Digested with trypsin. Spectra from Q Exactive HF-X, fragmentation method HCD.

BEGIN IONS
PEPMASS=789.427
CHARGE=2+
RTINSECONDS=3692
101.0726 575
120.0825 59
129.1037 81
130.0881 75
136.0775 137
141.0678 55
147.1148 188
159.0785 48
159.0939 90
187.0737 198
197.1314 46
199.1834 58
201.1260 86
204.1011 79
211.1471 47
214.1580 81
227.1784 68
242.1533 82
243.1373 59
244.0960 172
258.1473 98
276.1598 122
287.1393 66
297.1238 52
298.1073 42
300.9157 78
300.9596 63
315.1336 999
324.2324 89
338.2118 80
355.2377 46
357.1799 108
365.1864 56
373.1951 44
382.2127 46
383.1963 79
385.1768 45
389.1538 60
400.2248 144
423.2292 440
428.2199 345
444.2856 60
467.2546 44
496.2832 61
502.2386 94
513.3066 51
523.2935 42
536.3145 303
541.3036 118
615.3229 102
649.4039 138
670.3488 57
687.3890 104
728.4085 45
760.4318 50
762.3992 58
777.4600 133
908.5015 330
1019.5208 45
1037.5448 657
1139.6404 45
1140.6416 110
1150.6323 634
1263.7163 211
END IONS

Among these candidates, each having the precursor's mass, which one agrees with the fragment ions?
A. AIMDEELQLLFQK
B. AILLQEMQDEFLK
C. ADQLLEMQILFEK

Pick C, ADQLLEMQILFEK.

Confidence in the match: almost certain, 99%
Explained peaks: 315.1336 is b3, 1037.5448 is y8, 1150.6323 is y9, 101.0726 is imm. Q, 423.2292 is y3, 428.2199 is b4, 908.5015 is y7, 536.3145 is y4, 1263.7163 is y10, 187.0737 is b2, 147.1148 is y1, 244.0960 is internal-DQ, 400.2248 is a4, 649.4039 is y5, 777.4600 is y6, 276.1598 is y2, 541.3036 is b5, 357.1799 is internal-DQL, 687.3890 is y11-H2O++, 258.1473 is y2-H2O, 502.2386 is internal-LEMQ, 242.1533 is internal-QL, 214.1580 is internal-QL-CO, 129.1037 is y1-H2O, 130.0881 is y1-NH3, 227.1784 is internal-LL, 287.1393 is a3, 389.1538 is internal-EMQ, 120.0825 is imm. F, 243.1373 is internal-LE, 199.1834 is internal-LL-CO, 670.3488 is b6, 297.1238 is b3-H2O, 513.3066 is a5, 760.4318 is y6-NH3, 159.0785 is a2, 355.2377 is internal-QLL, 373.1951 is internal-MQI, 523.2935 is b5-H2O, 298.1073 is b3-NH3